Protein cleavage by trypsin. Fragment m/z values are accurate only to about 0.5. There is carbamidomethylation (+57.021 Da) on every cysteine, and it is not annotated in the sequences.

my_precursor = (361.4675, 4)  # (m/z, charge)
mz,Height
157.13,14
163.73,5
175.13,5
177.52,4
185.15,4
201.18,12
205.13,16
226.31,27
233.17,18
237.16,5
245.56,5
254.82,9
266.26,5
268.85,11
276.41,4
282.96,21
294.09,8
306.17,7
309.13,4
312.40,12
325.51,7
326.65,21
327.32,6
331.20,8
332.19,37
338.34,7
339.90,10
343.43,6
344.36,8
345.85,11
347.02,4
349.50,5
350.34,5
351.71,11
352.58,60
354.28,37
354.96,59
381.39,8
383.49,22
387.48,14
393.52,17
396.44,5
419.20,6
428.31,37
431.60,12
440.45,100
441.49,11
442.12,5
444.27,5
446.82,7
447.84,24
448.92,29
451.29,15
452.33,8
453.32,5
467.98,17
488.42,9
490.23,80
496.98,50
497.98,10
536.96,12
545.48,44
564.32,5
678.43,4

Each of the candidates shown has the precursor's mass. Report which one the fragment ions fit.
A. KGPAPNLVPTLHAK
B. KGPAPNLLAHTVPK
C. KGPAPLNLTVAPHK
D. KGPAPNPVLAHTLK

KGPAPLNLTVAPHK, option C.

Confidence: very high, 99%
Peak labels:
m/z 440.45: y8^2
m/z 496.98: y9^2
m/z 545.48: y10^2
m/z 354.28: b4
m/z 226.31: b5^2
m/z 383.49: y7^2
m/z 282.96: b6^2 or b3
m/z 451.29: b5
m/z 339.90: b7^2
m/z 294.09: y8^3
m/z 381.39: y3
m/z 446.82: b9^2
m/z 564.32: b6
m/z 396.44: b8^2
m/z 678.43: b7